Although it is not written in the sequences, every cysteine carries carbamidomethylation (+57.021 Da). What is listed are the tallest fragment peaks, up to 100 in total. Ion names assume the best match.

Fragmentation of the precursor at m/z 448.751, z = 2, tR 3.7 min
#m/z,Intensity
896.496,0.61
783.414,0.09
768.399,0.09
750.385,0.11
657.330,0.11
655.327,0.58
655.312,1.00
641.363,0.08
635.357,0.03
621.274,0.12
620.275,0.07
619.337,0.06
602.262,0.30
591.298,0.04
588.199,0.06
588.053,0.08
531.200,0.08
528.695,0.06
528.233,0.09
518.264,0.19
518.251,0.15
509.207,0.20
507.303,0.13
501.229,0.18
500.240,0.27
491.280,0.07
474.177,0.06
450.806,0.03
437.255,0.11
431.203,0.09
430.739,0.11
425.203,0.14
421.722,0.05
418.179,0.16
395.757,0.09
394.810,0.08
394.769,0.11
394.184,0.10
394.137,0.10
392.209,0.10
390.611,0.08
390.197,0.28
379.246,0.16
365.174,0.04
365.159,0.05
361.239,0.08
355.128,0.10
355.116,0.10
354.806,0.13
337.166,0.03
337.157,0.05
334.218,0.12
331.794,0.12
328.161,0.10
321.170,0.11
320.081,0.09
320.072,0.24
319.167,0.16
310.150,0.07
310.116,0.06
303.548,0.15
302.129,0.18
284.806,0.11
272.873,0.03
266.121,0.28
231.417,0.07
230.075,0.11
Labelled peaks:
  319.17 y3 +GDK
  390.20 y4 +A
  518.25 y5 +Q
  655.31 y6 +H
  328.16 y6++
  783.41 y7 +K
  392.21 y7++
  379.25 b3 +LKH
  507.30 b4 +Q
  635.36 b6 +AG
  750.39 b7 +D
  302.13 y3-NH3
  500.24 y5-H2O
  501.23 y5-NH3
  361.24 b3-H2O
  896.50 parent
  394.18 internal HQAG
Ranked matches: {"LKHQAGDK": "almost certain"}
Formula: C38H65N13O12
Theoretical neutral mass: 895.4876 Da
Share of listed intensity explained: 40%
Backbone bonds with an ion: 7 of 7
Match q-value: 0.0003
Protein match: carbonic anhydrase (CCNA_03687, A0A0H3CE14)
Residues: 43-50
Organism: Caulobacter vibrioides

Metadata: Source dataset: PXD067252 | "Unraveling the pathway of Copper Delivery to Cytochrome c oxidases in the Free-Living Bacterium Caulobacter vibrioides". Sample source (organism): Caulobacter vibrioides NA1000. Experimental condition: strain: NA1000; material: whole cells. The sample was digested using trypsin. Acquired on timsTOF Pro.